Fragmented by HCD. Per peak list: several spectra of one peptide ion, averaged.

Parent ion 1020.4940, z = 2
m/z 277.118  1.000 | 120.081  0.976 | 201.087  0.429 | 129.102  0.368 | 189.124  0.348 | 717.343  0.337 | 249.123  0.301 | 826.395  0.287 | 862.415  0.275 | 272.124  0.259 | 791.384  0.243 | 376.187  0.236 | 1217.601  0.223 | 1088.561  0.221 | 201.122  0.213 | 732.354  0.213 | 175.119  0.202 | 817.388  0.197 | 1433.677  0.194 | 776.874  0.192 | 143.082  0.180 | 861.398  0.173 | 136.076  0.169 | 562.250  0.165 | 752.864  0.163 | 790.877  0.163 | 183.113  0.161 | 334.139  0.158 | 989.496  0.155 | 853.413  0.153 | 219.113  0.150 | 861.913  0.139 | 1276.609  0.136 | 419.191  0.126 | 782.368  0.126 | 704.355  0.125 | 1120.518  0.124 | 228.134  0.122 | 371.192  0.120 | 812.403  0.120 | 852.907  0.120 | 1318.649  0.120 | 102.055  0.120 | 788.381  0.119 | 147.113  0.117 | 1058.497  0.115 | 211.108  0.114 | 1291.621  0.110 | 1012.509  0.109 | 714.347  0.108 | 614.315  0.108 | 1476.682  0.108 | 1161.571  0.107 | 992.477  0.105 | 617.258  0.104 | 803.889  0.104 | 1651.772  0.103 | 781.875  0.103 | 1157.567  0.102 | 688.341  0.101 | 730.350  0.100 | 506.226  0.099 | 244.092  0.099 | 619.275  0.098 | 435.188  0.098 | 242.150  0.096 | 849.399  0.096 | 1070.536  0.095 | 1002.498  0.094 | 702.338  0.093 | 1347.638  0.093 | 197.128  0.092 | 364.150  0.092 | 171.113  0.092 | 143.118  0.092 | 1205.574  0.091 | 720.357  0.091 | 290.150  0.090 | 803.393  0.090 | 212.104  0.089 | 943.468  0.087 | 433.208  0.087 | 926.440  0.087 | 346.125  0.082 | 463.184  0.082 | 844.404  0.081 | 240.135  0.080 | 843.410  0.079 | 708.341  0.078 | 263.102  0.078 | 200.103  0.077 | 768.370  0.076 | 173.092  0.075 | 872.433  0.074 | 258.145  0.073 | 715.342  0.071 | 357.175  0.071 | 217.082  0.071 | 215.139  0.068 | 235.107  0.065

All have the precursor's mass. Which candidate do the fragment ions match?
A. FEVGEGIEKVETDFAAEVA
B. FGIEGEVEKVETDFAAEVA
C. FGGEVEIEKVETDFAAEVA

Answer: A, FEVGEGIEKVETDFAAEVA.

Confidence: very high
Identified fragments:
immonium E 102.055
immonium F 120.081
int(AA) 143.082
y2-H2O 171.113
int(AE-CO) 173.092
y2 189.124
int(AE) 201.087
int(TD) 217.082
int(FA) 219.113
int(DF-CO) 235.107
int(EK-H2O) 240.135
int(GEG) 244.092
a2 249.123
int(EK) 258.145
int(DF) 263.102
int(AAE) 272.124
b2 277.118
int(FAA) 290.150
int(DFA) 334.139
int(ETD) 346.125
int(GEGI) 357.175
int(TDF) 364.150
y4-H2O 371.192
b3 376.187
int(FAAE) 419.191
b4 433.208
int(TDFA) 435.188
b5 562.250
b6 619.275
a7 704.355
b13-H2O(2+) 708.341
b7-H2O 714.347
b7-H2O 13C 715.342
b13(2+) 717.343
b7 732.354
b14-H2O(2+) 781.875
b14-NH3(2+) 782.368
b14(2+) 790.877
b14(2+) 13C 791.384
b15-H2O(2+) 817.388
b15(2+) 826.395
b16-H2O(2+) 852.907
b16-H2O(2+) 13C 853.413
b8 861.398
b16(2+) 861.913
b16(2+) 13C 862.415
b17(2+) 926.440
b9 989.496
b10 1088.561
y11-H2O 1161.571
b11 1217.601
b12 1318.649
b13 1433.677
b15 1651.772